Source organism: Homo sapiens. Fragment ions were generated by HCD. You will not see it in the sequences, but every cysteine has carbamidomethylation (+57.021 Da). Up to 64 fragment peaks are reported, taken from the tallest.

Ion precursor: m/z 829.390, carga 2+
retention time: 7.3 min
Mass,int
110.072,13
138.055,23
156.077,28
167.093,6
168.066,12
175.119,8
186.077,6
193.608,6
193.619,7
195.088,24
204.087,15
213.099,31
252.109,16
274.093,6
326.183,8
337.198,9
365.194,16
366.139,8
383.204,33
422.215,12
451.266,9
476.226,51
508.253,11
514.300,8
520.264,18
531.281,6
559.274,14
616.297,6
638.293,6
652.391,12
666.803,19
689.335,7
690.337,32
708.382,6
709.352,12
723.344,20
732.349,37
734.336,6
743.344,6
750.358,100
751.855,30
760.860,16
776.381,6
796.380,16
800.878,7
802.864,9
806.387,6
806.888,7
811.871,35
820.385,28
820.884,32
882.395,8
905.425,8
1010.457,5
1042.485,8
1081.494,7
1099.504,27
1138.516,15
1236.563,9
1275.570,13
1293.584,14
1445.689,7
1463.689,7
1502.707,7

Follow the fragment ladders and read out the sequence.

Converting the precursor at m/z 829.390 (2+) to neutral mass gives 1656.765 Da.

y ions, from the C-terminus, starting at water plus a proton (19.018):
y1 156.077: +137.059 = H
y2 213.099: +57.022 = G
y3 326.183: +113.084 = L/I
y4 383.204: +57.021 = G
y5 520.264: +137.060 = H
y7 776.381: +256.117 = tentatively Q + Q
y8 905.425: +129.044 = E
y9 1042.485: +137.060 = H
y10 1099.504: +57.019 = G
y11 1236.563: +137.059 = H
y12 1293.584: +57.021 = G
y14 1463.689: +170.105 = possibly A + V, or G + L/I (order not shown)
Gap between the last y ion and the whole peptide (MH+): 194.08 = possibly G + H (order not shown)

b ladder, read from the N-terminal end, beginning with a proton (1.007):
b2 195.088: +194.081 = possibly G + H (order not shown)
b3 252.109: +57.021 = G
b4 365.194: +113.085 = L/I
b5 422.215: +57.021 = G
b6 559.274: +137.059 = H
b7 616.297: +57.023 = G
b9 882.395: +266.098 = possibly E + H (order not shown)
b10 1010.457: +128.062 = Q
b11 1138.516: +128.059 = Q
b12 1275.570: +137.054 = H
b14 1445.689: +170.119 = possibly A + V, or G + L/I (order not shown)
b15 1502.707: +57.018 = G
From the last b ion to the whole peptide (MH+, less water): 137.06 = H

Together the steps give [194.081 Da]GLGHGHEQQHGLGH, with each open stretch written as its mass. L stands for leucine or isoleucine, which have the same mass.

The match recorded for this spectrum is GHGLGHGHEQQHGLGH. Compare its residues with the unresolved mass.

The gap of 194.081 is GH, calculated 194.080.
The peptide's calculated mass is 1656.762 Da.

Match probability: 99%
Identified fragments: 110.072 is immonium H, 156.077 is y1, 167.093 is a2, 195.088 is b2, 213.099 is y2, 252.109 is b3, 326.183 is y3, 337.198 is a4, 365.194 is b4, 383.204 is y4, 422.215 is b5, 520.264 is y5, 531.281 is a6, 559.274 is b6, 616.297 is b7, 638.293 is b12^2, 666.803 is b13^2, 723.344 is b14^2, 732.349 is y14^2, 743.344 is b15-17^2, 751.855 is b15^2, 776.381 is y7, 800.878 is y15^2, 820.385 is precursor-18^2, 820.884 is precursor-17^2, 882.395 is b9, 905.425 is y8, 1010.457 is b10, 1042.485 is y9, 1081.494 is y10-18, 1099.504 is y10, 1138.516 is b11, 1236.563 is y11, 1275.570 is b12, 1293.584 is y12, 1445.689 is b14, 1463.689 is y14, 1502.707 is b15